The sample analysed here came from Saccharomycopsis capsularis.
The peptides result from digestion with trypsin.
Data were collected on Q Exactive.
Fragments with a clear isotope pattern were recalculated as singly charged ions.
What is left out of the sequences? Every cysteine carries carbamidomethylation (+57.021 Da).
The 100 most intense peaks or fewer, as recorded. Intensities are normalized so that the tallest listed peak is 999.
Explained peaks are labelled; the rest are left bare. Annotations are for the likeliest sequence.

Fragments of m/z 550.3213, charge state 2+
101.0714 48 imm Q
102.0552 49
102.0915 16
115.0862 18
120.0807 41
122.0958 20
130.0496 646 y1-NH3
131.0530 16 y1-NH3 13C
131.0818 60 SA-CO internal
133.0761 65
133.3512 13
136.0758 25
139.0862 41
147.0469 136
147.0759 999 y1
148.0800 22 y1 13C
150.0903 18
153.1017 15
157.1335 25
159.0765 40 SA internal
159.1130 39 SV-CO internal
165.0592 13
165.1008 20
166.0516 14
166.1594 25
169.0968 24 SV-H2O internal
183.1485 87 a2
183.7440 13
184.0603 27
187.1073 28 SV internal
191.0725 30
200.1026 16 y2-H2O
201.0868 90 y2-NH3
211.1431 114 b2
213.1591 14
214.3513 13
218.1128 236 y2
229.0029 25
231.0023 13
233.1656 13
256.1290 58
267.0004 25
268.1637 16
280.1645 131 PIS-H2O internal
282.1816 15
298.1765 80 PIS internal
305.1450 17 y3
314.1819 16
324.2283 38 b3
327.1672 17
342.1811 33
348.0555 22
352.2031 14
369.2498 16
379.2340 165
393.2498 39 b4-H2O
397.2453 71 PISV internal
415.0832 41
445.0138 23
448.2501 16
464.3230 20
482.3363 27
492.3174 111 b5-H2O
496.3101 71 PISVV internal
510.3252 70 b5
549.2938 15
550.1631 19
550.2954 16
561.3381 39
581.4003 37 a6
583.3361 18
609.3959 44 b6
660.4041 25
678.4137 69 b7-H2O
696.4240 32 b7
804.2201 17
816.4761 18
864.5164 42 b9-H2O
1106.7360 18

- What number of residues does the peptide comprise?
  Number of residues: 11.

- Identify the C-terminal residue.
  Q = glutamine.

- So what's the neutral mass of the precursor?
  1098.628 Da = 2 × (m/z − 1.00728).

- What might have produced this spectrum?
  LPISVVSVSAQ (99%)

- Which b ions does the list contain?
  b2, b3, b5, b6 and b7.